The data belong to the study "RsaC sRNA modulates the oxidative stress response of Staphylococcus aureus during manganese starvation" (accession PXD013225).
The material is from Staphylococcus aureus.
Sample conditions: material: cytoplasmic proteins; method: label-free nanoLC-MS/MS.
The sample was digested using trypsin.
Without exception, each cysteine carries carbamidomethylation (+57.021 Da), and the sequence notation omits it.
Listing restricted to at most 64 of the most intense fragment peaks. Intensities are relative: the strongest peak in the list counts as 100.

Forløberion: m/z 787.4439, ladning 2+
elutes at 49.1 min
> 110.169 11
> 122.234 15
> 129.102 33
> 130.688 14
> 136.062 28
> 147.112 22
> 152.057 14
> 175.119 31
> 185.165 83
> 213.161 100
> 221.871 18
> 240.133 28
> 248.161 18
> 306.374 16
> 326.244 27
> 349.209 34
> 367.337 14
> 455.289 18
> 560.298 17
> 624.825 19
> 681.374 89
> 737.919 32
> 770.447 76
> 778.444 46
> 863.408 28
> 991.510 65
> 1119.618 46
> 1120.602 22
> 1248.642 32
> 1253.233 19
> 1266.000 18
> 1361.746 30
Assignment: VIIEKKEQEQTTK
Probability correct: 0.99
Other possibilities: nothing close
Chemical formula: C68H120N18O24
Calculated monoisotopic mass: 1572.8723 Da
Precursor error: +0.6 ppm
Share of listed intensity explained: 69%
Bonds covered: 9 of 12
Measured neutral mass: 1572.873 Da
Stretches of unproven order: E7-Q10
Annotation: 147.11 y1, 248.16 y2, 349.21 y3, 863.41 y7, 991.51 y8, 1119.62 y9, 560.30 y9++, 1248.64 y10, 624.83 y10++, 1361.75 y11, 681.37 y11++, 737.92 y12++, 213.16 b2, 326.24 b3, 455.29 b4, 129.10 y1-H2O, 185.17 a2, 778.44 p-H2O++